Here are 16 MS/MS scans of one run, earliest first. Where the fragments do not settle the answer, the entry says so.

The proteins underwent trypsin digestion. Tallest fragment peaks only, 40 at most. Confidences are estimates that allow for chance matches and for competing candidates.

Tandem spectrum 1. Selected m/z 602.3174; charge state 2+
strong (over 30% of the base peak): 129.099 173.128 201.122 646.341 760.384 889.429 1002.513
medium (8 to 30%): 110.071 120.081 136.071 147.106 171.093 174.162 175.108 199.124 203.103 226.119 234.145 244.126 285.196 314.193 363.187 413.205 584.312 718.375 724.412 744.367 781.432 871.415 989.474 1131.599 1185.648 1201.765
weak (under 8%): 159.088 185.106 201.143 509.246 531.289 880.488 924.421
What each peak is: 234.15 -> y2, 363.19 -> y3, 646.34 -> y6, 760.38 -> y7, 889.43 -> y8, 1002.51 -> y9, 201.12 -> b2, 871.42 -> y8-H2O, 173.13 -> a2, 413.21 -> int PSVE
Sequence: SIIENPSVESK isolated at M+1 (99%)
Bonds covered: 6 of 10; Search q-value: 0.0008; Precursor neutral mass: 1202.620 Da (M+1 peak)

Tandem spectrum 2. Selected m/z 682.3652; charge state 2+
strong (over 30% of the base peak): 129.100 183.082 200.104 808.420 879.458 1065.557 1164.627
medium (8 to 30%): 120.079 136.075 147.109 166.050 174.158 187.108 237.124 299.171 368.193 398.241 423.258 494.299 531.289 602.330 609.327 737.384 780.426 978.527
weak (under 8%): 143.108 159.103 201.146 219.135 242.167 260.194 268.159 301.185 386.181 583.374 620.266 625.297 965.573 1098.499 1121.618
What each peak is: 260.19 -> y2, 423.26 -> y3, 494.30 -> y4, 609.33 -> y5, 737.38 -> y6, 808.42 -> y7, 879.46 -> y8, 978.53 -> y9, 1065.56 -> y10, 1164.63 -> y11, 200.10 -> b2, 299.17 -> b3, 368.19 -> b4-H2O, 187.11 -> int VS, 136.08 -> imm(Y)
Sequence: AQVSVAAQN[+0.9840]AYLK (98%)
Bonds covered: 10 of 12; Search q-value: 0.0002; Precursor neutral mass: 1362.716 Da

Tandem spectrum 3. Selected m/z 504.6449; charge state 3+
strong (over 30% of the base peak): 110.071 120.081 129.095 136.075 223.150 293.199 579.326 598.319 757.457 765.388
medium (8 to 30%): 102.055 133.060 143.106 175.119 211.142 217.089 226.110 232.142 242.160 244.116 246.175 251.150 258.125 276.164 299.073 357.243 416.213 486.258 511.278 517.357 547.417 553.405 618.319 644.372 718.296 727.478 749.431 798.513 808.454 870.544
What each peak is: 357.24 -> y3, 727.48 -> y6, 798.51 -> y7, 102.06 -> imm(E)
Sequence: LKSEIAAAIEKPLK isolated at M+1 (45%)
Precursor neutral mass: 1510.913 Da (M+1 peak)

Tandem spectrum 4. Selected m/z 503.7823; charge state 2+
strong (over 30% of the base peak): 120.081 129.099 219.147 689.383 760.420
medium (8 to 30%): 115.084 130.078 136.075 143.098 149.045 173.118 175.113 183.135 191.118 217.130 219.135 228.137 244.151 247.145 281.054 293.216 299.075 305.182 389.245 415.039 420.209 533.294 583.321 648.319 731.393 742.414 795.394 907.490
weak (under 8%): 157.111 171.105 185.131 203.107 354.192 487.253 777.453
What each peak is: 305.18 -> y3, 420.21 -> y4, 533.29 -> y5, 689.38 -> y7, 760.42 -> y8, 907.49 -> y9, 247.15 -> b2, 742.41 -> y8-H2O, 219.15 -> a2, 120.08 -> imm(F)
Sequence: VFAGVLDGTK (99%)
Bonds covered: 6 of 9; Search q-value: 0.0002; Precursor neutral mass: 1005.550 Da

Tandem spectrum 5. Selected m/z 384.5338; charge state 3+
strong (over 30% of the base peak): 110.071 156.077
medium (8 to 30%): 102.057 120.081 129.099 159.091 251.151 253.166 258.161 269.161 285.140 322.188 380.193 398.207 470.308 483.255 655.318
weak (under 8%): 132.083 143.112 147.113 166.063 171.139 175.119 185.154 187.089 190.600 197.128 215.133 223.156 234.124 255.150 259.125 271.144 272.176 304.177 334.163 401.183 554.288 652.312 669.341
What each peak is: 156.08 -> y1, 269.16 -> y2, 398.21 -> y3, 554.29 -> y5, 322.19 -> b3, 655.32 -> b6, 251.15 -> y2-H2O, 380.19 -> y3-H2O, 190.60 -> y3-H2O^2+, 304.18 -> b3-H2O, 110.07 -> imm(H), 120.08 -> imm(F)
Sequence: ALHFEGVEIH (99%)
Bonds covered: 6 of 9; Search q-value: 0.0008; Precursor neutral mass: 1150.580 Da; Peptide ends: one end was not made by the enzyme

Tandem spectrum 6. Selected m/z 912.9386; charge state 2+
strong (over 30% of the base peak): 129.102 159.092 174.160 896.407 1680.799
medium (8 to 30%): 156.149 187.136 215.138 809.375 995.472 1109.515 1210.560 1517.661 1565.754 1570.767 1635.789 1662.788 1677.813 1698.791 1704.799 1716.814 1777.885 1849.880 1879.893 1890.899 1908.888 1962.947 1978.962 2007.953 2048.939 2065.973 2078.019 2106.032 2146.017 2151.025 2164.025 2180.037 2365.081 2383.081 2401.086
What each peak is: 809.38 -> y7, 896.41 -> y8, 995.47 -> y9, 1109.52 -> y10, 1210.56 -> y11, 215.14 -> b2, 129.10 -> y1-H2O
Sequence: ITIDGNTNVSFDEDVGK isolated at M+1 (90%)
Bonds covered: 6 of 16; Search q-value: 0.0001; Precursor neutral mass: 1823.863 Da (M+1 peak)

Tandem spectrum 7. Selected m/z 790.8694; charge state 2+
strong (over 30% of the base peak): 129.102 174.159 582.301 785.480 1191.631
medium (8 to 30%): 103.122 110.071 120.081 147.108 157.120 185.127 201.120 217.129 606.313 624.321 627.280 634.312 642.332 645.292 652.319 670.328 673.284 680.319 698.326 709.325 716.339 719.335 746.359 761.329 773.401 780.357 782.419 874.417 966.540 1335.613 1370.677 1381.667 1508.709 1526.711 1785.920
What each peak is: 709.33 -> y7, 780.36 -> y8, 1335.61 -> y13, 129.10 -> y1-H2O, 201.12 -> y2-NH3, 716.34 -> y14-NH3^2+
Sequence: MISPEEIAGMSESAK isolated at M+1 (60%)
Precursor neutral mass: 1579.724 Da (M+1 peak)

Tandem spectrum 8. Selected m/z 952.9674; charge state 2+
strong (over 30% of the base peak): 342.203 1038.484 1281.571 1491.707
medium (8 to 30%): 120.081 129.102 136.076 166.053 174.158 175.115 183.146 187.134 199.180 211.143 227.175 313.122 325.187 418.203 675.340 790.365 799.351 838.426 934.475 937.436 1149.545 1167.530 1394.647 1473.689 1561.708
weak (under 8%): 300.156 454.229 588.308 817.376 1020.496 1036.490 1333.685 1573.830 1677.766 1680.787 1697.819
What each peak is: 418.20 -> y3, 588.31 -> y5, 675.34 -> y6, 790.37 -> y7, 937.44 -> y8, 1038.48 -> y9, 1167.53 -> y10, 1281.57 -> y11, 1394.65 -> y12, 1491.71 -> y13, 1677.77 -> y15, 227.18 -> b2, 342.20 -> b3, 1473.69 -> y13-H2O, 199.18 -> a2, 211.14 -> int PL, 300.16 -> int LDA, 325.19 -> int PLN, 454.23 -> int PLNE, 120.08 -> imm(F)
Sequence: LLDAPLNETFDSAVNER isolated at M+1 (90%)
Bonds covered: 12 of 16; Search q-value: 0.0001; Precursor neutral mass: 1903.920 Da (M+1 peak)

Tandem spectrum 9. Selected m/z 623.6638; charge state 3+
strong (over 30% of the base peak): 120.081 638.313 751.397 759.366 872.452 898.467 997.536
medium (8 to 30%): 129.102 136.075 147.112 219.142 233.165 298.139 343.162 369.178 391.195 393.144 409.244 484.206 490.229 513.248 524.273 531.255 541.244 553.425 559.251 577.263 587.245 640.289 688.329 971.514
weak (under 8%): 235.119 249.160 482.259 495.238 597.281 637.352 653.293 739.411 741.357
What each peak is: 147.11 -> y1, 409.24 -> y3, 524.27 -> y4, 638.31 -> y5, 751.40 -> y6, 898.47 -> y7, 997.54 -> y8, 391.20 -> b3, 688.33 -> b6, 759.37 -> b7, 872.45 -> b8, 971.51 -> b9, 129.10 -> y1-H2O, 741.36 -> b7-H2O, 298.14 -> int PEA, 343.16 -> int IND, 369.18 -> int PEAA, 482.26 -> int PEAAI, 490.23 -> int FIND, 120.08 -> imm(F), 136.08 -> imm(Y)
Sequence: FKDPEAAIVFINDYVK (99%)
Bonds covered: 10 of 15; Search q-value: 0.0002; Precursor neutral mass: 1867.970 Da; Peptide ends: one end was not made by the enzyme

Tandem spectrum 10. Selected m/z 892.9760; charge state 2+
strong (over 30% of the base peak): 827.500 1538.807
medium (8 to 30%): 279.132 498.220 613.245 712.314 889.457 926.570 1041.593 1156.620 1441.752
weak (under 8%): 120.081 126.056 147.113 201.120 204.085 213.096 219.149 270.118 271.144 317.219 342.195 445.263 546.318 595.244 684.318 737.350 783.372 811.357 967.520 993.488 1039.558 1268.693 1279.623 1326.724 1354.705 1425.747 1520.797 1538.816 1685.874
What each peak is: 147.11 -> y1, 317.22 -> y3, 827.50 -> y8, 926.57 -> y9, 1041.59 -> y10, 1156.62 -> y11, 1326.72 -> y13, 1441.75 -> y14, 1538.81 -> y15, 1685.87 -> y16, 1520.80 -> y15-H2O, 219.15 -> a2, 498.22 -> int PN[+0.9840]GLD, 613.25 -> int PN[+0.9840]GLDD, 120.08 -> imm(F)
Sequence: VFPN[+0.9840]GLDDVPALTQGIK (99%)
Bonds covered: 10 of 16; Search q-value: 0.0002; Precursor neutral mass: 1783.937 Da

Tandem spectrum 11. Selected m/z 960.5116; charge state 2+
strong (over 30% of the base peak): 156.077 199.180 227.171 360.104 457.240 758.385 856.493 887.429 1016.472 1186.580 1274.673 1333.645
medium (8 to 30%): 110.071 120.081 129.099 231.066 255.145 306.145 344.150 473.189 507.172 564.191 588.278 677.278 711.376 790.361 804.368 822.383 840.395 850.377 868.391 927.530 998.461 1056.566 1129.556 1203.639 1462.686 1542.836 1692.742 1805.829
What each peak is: 856.49 -> y8, 927.53 -> y9, 1056.57 -> y10, 1203.64 -> y11, 1274.67 -> y12, 306.15 -> b3, 120.08 -> imm(F)
Sequence: TFGAPAVAFEAPGELLATR isolated at M+2 (90%)
Bonds covered: 6 of 18; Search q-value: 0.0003; Precursor neutral mass: 1919.009 Da (M+2 peak)

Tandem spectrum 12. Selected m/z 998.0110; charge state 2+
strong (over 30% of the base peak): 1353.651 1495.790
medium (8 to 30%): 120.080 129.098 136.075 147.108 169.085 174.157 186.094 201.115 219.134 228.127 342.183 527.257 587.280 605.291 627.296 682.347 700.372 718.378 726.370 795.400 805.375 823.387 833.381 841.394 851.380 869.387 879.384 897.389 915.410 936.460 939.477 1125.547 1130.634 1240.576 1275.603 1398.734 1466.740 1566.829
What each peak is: 682.35 -> y6, 939.48 -> y9, 1125.55 -> y11, 1240.58 -> y12, 1353.65 -> y13, 1466.74 -> y14, 1398.73 -> b14, 120.08 -> imm(F)
Sequence: GQLDLILDGEGSLSDFSVK isolated at M+2 (90%)
Bonds covered: 7 of 18; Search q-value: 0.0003; Precursor neutral mass: 1994.007 Da (M+2 peak)

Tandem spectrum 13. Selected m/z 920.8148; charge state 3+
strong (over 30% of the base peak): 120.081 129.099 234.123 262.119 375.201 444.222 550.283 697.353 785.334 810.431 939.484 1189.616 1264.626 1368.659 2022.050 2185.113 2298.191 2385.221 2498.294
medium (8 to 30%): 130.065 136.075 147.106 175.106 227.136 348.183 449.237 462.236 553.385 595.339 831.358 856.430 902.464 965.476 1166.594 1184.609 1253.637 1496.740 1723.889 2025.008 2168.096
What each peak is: 348.18 -> y3, 449.24 -> y4, 550.28 -> y5, 697.35 -> y6, 810.43 -> y7, 939.48 -> y8, 1166.59 -> y10, 1253.64 -> y11, 1368.66 -> y12, 1496.74 -> y13, 1723.89 -> y15, 2022.05 -> y18, 2185.11 -> y19, 2298.19 -> y20, 2385.22 -> y21, 2498.29 -> y22, 262.12 -> b2, 375.20 -> b3, 462.24 -> b4, 2168.10 -> y19-NH3, 1184.61 -> y21-NH3^2+, 444.22 -> b4-H2O, 902.46 -> b16-NH3^2+, 234.12 -> a2, 120.08 -> imm(F), 136.08 -> imm(Y)
Sequence: NFLSLYGQLLNKN[+0.9840]SNIELFTTNSK isolated at M+1 (85%)
Bonds covered: 16 of 23; Precursor neutral mass: 2759.423 Da (M+1 peak)

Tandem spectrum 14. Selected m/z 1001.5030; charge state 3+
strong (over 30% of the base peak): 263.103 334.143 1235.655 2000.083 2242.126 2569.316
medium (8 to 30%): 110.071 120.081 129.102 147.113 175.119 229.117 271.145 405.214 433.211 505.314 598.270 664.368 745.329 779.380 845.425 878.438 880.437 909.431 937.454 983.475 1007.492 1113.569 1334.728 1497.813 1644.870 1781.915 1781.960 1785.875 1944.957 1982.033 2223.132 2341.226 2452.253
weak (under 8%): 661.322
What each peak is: 175.12 -> y1, 664.37 -> y5, 1235.66 -> y11, 1334.73 -> y12, 1497.81 -> y13, 1644.87 -> y14, 1781.92 -> y15, 2242.13 -> y19, 2341.23 -> y20, 2569.32 -> y22, 263.10 -> b2, 334.14 -> b3, 433.21 -> b4, 661.32 -> b6, 2452.25 -> y21-H2O, 405.21 -> a4, 229.12 -> int VE, 745.33 -> int PAEYHF, 110.07 -> imm(H), 120.08 -> imm(F)
Sequence: FDAVVEVPAEYHFYVSNSGLLFQTLR isolated at M+1 (90%)
Bonds covered: 12 of 25; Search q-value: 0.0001; Precursor neutral mass: 3001.487 Da (M+1 peak)

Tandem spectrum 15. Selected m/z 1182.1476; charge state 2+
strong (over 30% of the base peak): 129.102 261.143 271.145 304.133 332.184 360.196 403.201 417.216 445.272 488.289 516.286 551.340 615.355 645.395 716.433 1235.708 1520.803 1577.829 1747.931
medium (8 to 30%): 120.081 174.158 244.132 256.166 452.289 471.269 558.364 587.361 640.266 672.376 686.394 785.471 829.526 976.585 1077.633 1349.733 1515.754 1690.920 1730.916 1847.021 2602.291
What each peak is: 445.27 -> y4, 558.36 -> y5, 645.40 -> y6, 716.43 -> y7, 829.53 -> y8, 976.59 -> y9, 1077.63 -> y10, 1235.71 -> y12, 1349.73 -> y13, 1520.80 -> y15, 1577.83 -> y16, 1690.92 -> y17, 1747.93 -> y18, 1847.02 -> y19, 256.17 -> b3, 403.20 -> b4, 516.29 -> b5, 615.36 -> b6, 672.38 -> b7, 785.47 -> b8, 244.13 -> y2-NH3, 1730.92 -> y18-NH3, 452.29 -> b5-CH4SO, 1515.75 -> b16-H2O, 129.10 -> a2, 488.29 -> a5, 587.36 -> a6, 304.13 -> int GVM[+15.9949], 360.20 -> int VM[+15.9949]L, 417.22 -> int GVM[+15.9949]L, 120.08 -> imm(F)
Sequence: VGVM[+15.9949]LVGLGGNNGTTFLASILANK isolated at M+1 (99%)
Bonds covered: 16 of 23; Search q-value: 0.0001; Precursor neutral mass: 2362.281 Da (M+1 peak)

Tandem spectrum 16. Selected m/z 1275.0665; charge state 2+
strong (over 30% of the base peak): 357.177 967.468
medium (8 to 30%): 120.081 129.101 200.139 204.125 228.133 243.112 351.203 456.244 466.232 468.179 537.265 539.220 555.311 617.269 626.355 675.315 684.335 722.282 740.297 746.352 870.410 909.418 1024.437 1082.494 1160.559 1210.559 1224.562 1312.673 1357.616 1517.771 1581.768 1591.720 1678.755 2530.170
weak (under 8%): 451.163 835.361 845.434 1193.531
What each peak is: 351.20 -> y3, 466.23 -> y4, 537.27 -> y5, 684.34 -> y6, 870.41 -> y7, 967.47 -> y8, 1082.49 -> y9, 1210.56 -> y10, 1357.62 -> y11, 1591.72 -> y13, 1678.76 -> y14, 243.11 -> b2, 129.10 -> y1-H2O, 1193.53 -> y10-NH3, 468.18 -> b4-NH3, 539.22 -> b5-NH3, 740.30 -> b7-H2O, 617.27 -> int PWFAD, 120.08 -> imm(F)
Sequence: QNQNAN[+0.9840]SLSSFFQDPWFADFGK (45%) or Q[+0.9840]NQNANSLSSFFQDPWFADFGK (20%) or QNQN[+0.9840]ANSLSSFFQDPWFADFGK (15%) or QNQNANSLSSFFQDPWFADFGK isolated at M+1 (10%)
Precursor neutral mass: 2548.118 Da